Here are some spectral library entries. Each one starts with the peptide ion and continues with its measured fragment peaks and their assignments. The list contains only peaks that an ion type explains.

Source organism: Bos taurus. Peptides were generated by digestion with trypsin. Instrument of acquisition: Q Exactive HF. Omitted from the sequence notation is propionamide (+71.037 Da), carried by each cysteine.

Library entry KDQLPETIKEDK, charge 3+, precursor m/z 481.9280
129.102=1.000 [y1-H2O]
147.112=0.410 [y1]
130.086=0.256 [y1-NH3]
485.269=0.244 [b4]
959.501=0.243 [y8]
733.406=0.221 [y6]
480.257=0.208 [y8++]
262.140=0.190 [y2]
373.171=0.172 [y3-H2O]
476.252=0.156 [prec-NH3+++]
519.278=0.141 [y4]
372.192=0.133 [b3]
468.246=0.126 [b4-NH3]
658.340=0.124 [y11++]
227.103=0.123 [b2-NH3]
391.186=0.120 [y3]
102.055=0.119 [imm. E]
355.160=0.114 [b3-NH3]
316.686=0.113 [y5++]
367.208=0.104 [y6++]
632.362=0.099 [y5]
711.363=0.095 [b6]
527.295=0.095 [b9++]
591.815=0.091 [b10++]
925.498=0.088 [b8]
457.275=0.083 [a4]
Confidence in the match: 99%

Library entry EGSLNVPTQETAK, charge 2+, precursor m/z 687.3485
774.399=1.000 [y7]
873.471=0.168 [y8]
987.514=0.155 [y9]
582.285=0.132 [b6-H2O]
256.093=0.098 [b3-H2O]
274.103=0.095 [b3]
483.222=0.092 [b5-H2O]
756.391=0.084 [y7-H2O]
583.275=0.082 [b6-NH3]
129.103=0.080 [y1-H2O]
369.175=0.072 [b4-H2O]
228.135=0.068 [internal-LN]
456.210=0.065 [internal-PTQE]
147.113=0.062 [y1]
484.208=0.061 [b5-NH3]
319.200=0.047 [y3]
Confidence in the match: 99%

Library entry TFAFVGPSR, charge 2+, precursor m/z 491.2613
221.128=1.000 [a2]
733.397=0.535 [y7]
72.081=0.512 [imm. V]
249.123=0.474 [b2]
416.225=0.403 [y4]
515.294=0.284 [y5]
662.362=0.250 [y6]
320.160=0.211 [b3]
70.066=0.195 [imm. P]
120.081=0.188 [imm. F]
74.061=0.094 [a1]
219.113=0.082 [internal-FA]
175.119=0.079 [y1]
359.204=0.052 [y3]
191.118=0.051 [internal-FA-CO]
399.198=0.047 [y4-NH3]
342.178=0.037 [y3-NH3]
302.148=0.034 [b3-H2O]
Confidence in the match: 99%

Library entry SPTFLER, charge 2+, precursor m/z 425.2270
70.066=1.000 [imm. P]
157.097=0.693 [a2]
665.360=0.572 [y5]
564.313=0.534 [y4]
381.711=0.468 [y6++]
417.245=0.462 [y3]
185.092=0.385 [b2]
74.060=0.272 [imm. T]
175.119=0.215 [y1]
84.045=0.170 [imm. E-H2O]
221.128=0.162 [internal-TF-CO]
171.112=0.120 [internal-PT-CO]
304.160=0.119 [y2]
60.045=0.119 [a1]
120.081=0.115 [imm. F]
199.108=0.112 [internal-PT]
86.097=0.103 [imm. L/I]
282.661=0.082 [y4++]
268.129=0.068 [b3-H2O]
231.113=0.063 [internal-TF-H2O]
286.138=0.055 [b3]
416.222=0.050 [prec-H2O++]
287.135=0.047 [y2-NH3]
249.122=0.047 [internal-TF]
762.409=0.046 [y6]
324.179=0.046 [y5-H2O++]
647.348=0.045 [y5-H2O]
400.218=0.035 [y3-NH3]
372.703=0.026 [y6-H2O++]
181.098=0.022 [internal-PT-H2O]
112.088=0.021 [imm. R-NH3]
233.164=0.019 [internal-FL-CO]
261.159=0.017 [internal-FL]
333.184=0.016 [y5++]
547.292=0.013 [y4-NH3]
Confidence in the match: 99%